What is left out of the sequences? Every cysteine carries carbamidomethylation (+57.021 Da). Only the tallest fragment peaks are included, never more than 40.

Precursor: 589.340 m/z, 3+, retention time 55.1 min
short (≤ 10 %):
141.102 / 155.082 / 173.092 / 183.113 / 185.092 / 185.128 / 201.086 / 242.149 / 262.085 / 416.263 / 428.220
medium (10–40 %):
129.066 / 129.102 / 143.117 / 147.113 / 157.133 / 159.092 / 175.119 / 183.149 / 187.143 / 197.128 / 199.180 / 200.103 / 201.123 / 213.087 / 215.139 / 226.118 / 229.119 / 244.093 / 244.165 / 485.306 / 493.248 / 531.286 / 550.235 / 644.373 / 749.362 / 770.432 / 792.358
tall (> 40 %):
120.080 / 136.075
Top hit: AGDLAIQTLIDAVPQIK
Certainty: 90%
Mods: none; Elemental formula: C79H136N20O25; Calculated mass: 1764.9985 Da; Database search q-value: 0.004; Precursor neutral mass: 1764.998 Da
Assigned peaks: 147.113: y1 +K, 485.306: y4 +PQI, 770.432: y7 +DAV, 129.066: b2 +AG, 244.093: b3 +D, 428.220: b5 +LA, 129.102: y1-H2O

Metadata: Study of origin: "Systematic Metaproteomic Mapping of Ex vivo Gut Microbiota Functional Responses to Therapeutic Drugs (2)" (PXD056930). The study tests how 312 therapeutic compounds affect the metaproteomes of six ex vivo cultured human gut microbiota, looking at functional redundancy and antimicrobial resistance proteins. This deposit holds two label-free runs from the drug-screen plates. Proteins were proteolysed with trypsin. Precursors were fragmented using HCD; instrument: Orbitrap Exploris 480.